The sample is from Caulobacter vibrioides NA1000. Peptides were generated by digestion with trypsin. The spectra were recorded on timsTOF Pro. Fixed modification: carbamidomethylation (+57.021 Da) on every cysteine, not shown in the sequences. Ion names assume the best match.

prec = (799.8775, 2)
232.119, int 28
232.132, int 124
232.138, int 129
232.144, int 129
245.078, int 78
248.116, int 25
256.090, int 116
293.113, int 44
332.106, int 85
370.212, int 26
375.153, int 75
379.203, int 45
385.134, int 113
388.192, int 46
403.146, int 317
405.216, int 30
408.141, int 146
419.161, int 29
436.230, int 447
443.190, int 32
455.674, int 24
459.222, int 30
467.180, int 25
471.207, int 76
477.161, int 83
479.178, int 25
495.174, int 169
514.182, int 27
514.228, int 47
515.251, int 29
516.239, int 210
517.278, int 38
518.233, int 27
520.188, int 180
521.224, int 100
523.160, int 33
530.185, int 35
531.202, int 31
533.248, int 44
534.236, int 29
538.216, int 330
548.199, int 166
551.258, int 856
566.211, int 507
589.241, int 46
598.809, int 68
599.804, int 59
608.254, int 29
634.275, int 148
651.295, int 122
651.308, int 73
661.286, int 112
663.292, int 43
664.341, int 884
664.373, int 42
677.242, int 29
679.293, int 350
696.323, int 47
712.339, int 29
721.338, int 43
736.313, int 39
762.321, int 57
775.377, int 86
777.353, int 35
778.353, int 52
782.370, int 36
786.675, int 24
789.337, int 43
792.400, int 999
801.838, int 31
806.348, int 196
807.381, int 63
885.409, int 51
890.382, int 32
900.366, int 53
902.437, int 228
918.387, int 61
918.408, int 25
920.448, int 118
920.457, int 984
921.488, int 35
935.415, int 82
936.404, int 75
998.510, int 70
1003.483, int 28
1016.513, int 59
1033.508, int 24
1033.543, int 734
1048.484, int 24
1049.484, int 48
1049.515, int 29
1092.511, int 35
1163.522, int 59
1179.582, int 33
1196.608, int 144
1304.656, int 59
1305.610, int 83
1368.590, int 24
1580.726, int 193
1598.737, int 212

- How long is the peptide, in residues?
  14 residues.

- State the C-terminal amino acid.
  R, arginine.

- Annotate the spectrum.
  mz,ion
232.14,y2
436.23,y4
551.26,y5
664.34,y6
792.40,y7
920.46,y8
1033.54,y9
517.28,y9(2+)
1196.61,y10
598.81,y10(2+)
403.15,b4
566.21,b5
679.29,b6
935.42,b8
1048.48,b9
1163.52,b10
533.25,y5-18
534.24,y5-17
775.38,y7-17
388.19,y7-17(2+)
1016.51,y9-17
1179.58,y10-17
256.09,b3-18
385.13,b4-18
548.20,b5-18
661.29,b6-18
789.34,b7-18
918.39,b8-17
375.15,a4
538.22,a5
651.30,a6
1598.74,prec
245.08,internal-DE
293.11,internal-EY
332.11,internal-SDE
405.22,internal-YLQ
408.14,internal-DEY
495.17,internal-SDEY
521.22,internal-DEYL

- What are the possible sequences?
  ASDEYLQQLDGFGR
Posterior probability: 99%
Lower-ranked matches: none found

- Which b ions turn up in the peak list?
  b4, b5, b6, b8, b9 and b10.

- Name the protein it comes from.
  Lysine--tRNA ligase (lysS, B8GXH3), residues 365 to 378.

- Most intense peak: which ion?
  m/z 792.400 represents y7, namely the last 7 residues (QLDGFGR), charge 1+.

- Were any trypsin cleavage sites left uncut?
  It has none.